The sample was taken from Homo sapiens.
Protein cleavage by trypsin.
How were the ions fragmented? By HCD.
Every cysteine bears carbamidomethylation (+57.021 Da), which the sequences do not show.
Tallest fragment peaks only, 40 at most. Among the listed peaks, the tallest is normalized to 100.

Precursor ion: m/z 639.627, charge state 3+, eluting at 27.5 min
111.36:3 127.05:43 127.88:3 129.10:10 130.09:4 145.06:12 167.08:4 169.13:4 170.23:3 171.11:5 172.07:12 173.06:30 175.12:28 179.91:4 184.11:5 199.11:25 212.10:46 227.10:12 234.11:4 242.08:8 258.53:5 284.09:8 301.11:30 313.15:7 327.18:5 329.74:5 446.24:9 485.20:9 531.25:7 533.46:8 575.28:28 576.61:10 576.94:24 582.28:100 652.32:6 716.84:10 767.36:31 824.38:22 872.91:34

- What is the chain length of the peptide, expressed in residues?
  Residue count: 17.

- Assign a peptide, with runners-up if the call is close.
  1. GDPNTEEIRQSDEVGDR, high, 99%

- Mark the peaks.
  {"y_15^3": 582.28, "y_15^2": 872.91, "y_13^2": 767.36, "b_2": 173.06, "y_5": 575.28, "y_1": 175.12, "y_14^2": 824.38, "a_2": 145.06, "y_12^2": 716.84, "b_5": 485.20, "y_4": 446.24, "y_9^2": 531.25, "int. PNT": 313.15, "y_11^2": 652.32}